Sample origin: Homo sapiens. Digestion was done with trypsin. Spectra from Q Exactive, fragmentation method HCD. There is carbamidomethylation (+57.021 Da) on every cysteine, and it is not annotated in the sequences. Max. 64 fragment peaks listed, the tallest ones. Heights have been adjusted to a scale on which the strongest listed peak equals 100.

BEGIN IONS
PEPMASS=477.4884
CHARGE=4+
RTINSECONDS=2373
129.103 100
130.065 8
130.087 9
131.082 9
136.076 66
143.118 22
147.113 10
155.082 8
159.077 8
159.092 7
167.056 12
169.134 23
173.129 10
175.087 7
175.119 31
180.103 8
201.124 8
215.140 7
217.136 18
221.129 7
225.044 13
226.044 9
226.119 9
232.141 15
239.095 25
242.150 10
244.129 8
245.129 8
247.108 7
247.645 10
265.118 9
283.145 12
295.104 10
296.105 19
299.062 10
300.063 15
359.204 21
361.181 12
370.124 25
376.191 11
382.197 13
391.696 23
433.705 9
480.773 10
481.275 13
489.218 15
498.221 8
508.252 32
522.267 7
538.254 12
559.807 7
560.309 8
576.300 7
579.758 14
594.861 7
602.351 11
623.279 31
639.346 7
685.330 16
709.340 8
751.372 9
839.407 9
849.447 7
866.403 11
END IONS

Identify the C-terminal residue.
Arginine (R).

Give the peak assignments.
175.119 -> y1; 232.141 -> y2; 361.181 -> y3; 508.252 -> y4; 623.279 -> y5; 751.372 -> y6; 376.191 -> y6^2; 866.403 -> y7; 433.705 -> y7^2; 498.221 -> y8^2; 579.758 -> y9^2; 159.077 -> b2; 602.351 -> b6; 489.218 -> y8-H2O^2; 242.150 -> b5-H2O^2; 131.082 -> a2; 136.076 -> Y immonium

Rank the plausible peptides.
{"TGTKITFYEDKN(+0.98)FQ(+0.98)GR": "confident, 99%"}

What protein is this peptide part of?
Gamma-crystallin S (CRYGS, P22914), residues 4 to 19.

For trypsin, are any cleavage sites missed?
2 left uncut: after K4 and K11.

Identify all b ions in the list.
b2 and b6.